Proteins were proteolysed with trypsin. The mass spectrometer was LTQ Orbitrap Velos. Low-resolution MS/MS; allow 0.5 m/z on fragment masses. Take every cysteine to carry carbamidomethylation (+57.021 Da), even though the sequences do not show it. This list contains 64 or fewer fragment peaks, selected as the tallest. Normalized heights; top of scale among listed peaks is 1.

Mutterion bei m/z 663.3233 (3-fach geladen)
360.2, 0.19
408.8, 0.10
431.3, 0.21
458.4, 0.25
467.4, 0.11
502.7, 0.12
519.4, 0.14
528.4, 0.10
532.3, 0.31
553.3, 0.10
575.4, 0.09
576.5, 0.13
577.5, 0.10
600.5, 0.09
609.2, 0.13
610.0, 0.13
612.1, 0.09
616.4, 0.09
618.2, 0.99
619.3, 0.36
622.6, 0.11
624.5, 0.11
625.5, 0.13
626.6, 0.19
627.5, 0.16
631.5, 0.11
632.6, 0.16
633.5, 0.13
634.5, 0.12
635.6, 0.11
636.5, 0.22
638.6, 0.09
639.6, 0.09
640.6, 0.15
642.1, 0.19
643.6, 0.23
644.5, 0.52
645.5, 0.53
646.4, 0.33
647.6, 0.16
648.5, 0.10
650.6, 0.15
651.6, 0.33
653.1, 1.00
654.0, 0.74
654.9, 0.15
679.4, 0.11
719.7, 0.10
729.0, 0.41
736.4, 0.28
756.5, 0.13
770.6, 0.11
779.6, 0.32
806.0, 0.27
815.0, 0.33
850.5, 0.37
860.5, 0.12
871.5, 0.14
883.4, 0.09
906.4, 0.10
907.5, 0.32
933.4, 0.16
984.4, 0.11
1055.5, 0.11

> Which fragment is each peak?
y3+ (360.2), y4+ (431.3), b9++ (467.4), b10++ (502.7), y10++ (528.4), y5+ (532.3), b11++ (553.3), y6+ (679.4), b14++ (729.0), y7+ (736.4), b15++ (779.6), b16++ (815.0), b17++ (850.5), y8+ (883.4), b18++ (907.5), b9+ (933.4), y9+ (984.4), y10+ (1055.5)

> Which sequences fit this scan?
* HIAAPNETVATM(+15.99)GFTAANR: high, 99%